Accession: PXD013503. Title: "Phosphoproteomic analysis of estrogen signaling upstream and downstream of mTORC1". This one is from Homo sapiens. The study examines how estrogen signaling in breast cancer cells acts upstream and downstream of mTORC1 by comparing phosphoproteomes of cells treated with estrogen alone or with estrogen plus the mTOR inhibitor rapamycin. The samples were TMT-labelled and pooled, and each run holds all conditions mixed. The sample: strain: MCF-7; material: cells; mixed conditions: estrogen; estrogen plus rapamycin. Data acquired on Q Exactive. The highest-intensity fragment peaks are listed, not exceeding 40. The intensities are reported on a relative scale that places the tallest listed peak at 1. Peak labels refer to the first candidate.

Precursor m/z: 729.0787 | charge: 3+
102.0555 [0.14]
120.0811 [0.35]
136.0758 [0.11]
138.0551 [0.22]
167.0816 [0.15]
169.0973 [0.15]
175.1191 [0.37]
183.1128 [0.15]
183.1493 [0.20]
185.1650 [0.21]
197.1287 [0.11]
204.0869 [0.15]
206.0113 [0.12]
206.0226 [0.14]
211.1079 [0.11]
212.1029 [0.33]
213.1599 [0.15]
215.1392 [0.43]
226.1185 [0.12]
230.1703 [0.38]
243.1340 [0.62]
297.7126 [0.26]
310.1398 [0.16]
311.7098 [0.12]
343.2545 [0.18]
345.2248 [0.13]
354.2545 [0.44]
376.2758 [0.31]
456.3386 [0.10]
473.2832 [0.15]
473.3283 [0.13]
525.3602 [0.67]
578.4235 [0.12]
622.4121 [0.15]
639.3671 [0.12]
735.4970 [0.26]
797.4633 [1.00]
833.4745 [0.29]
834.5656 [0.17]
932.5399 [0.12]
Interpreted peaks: 175.12 -> y1, 345.22 -> y3, 473.28 -> y4, 797.46 -> y7, 343.25 -> b1, 456.34 -> b2, 833.47 -> b5, 932.54 -> b6, 525.36 -> b3-H3PO4, 622.41 -> b4-H3PO4, 735.50 -> b5-H3PO4, 834.57 -> b6-H3PO4, 102.06 -> Imm-E, 230.17 -> cleaved tag
Likeliest peptide: (+229.16)-LLS(+79.97)PLVLEVDPNIQAVR
Confidence: very strong, 99%
PTMs: a TMT 6/10/11-plex tag on the N-terminus and phosphorylation on S3
Monoisotopic mass: 2184.2122 Da
Explained intensity: 43%
Cleavages seen: 8 of 16
Protein: Keratin, type II cytoskeletal 8 (KRT8, P05787)
Precursor neutral mass: 2184.214 Da
Order taken from the database: S3-L5, L7-D10, P11-I13, A15-V16